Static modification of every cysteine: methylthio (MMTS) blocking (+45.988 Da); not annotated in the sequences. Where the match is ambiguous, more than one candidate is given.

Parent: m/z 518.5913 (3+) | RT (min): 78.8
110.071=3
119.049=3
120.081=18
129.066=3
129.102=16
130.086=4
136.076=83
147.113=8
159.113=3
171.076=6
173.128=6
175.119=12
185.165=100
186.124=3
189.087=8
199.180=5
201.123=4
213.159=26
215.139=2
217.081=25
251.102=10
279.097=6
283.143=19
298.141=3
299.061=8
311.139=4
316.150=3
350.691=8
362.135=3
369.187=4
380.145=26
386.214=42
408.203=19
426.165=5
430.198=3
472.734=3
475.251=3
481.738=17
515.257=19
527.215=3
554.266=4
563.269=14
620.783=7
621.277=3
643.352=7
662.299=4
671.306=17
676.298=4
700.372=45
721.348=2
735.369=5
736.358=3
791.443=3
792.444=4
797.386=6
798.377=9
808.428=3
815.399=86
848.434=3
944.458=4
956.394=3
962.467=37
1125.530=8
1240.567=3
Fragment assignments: 110.071 [imm H], 129.102 [y1-H2O], 130.086 [y1-NH3], 136.076 [imm Y], 147.113 [y1], 189.087 [a2], 217.081 [b2], 362.135 [b3-H2O], 380.145 [b3], 515.257 [y8-NH3(2+)], 554.266 [b9(2+)]
Best match: TDYKDIEKNYHK
Probability correct: 0.90
Monoisotopic mass: 1552.7522 Da | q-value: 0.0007 | Protein's organism: Saccharomyces cerevisiae | Precursor neutral mass: 1552.752 Da | Order not fixed by the main ion series: T1-D2, K4-N9, Y10-H11

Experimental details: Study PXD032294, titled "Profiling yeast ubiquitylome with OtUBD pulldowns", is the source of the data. Species of origin: Saccharomyces cerevisiae. Sample details: material: whole cell lysate, affinity pulldown eluate; medium: YPD; time: mid-exponential phase. Proteolysis was carried out with trypsin. These spectra were measured on Q Exactive.